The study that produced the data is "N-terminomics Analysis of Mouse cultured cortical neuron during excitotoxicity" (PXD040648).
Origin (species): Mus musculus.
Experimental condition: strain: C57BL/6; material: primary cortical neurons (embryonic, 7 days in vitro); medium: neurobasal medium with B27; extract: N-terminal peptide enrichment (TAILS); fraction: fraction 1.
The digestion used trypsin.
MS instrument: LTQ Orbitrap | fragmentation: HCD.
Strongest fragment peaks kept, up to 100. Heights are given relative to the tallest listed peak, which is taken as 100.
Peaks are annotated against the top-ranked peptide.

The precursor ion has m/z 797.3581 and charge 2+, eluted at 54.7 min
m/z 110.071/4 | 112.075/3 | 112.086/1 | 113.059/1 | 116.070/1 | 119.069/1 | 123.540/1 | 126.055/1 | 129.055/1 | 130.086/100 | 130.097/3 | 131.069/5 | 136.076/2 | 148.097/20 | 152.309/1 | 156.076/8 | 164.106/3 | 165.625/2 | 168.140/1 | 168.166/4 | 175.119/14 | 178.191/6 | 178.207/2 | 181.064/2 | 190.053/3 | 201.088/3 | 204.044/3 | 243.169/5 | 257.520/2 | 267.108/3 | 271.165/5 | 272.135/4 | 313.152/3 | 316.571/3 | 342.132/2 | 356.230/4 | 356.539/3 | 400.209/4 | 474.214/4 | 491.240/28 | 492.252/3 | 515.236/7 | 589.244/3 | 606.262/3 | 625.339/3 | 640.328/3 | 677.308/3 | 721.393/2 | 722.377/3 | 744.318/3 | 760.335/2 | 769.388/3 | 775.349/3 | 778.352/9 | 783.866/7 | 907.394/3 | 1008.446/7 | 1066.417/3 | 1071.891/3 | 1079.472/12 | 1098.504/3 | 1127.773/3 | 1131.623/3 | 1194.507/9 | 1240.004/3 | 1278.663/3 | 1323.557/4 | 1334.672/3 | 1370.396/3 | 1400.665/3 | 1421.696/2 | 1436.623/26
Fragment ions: 112.086 Imm-R-NH3 | 130.086 a1 | 175.119 y1 | 243.169 a2 | 271.165 b2 | 272.135 y2-NH3 | 400.209 b3 | 474.214 y4-NH3 | 491.240 y4 | 515.236 b4 | 589.244 y5-NH3 | 606.262 y5 | 677.308 y6 | 760.335 y7-H2O | 778.352 y7 | 907.394 y8 | 1008.446 y9 | 1079.472 y10 | 1194.507 y11 | 1323.557 y12 | 1436.623 y13
Ranked matches:
* [Dimethyl]-ELEDATETADAMNR [90%]
Modifications: dimethylation on the N-terminus
Formula: C63H104N18O28S
Calculated monoisotopic mass: 1592.6988 Da
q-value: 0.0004
Protein: Myosin-9 (Myh9, Q8VDD5)
Observed mass: 1592.702 Da
Order not shown by the fragments: A11-N13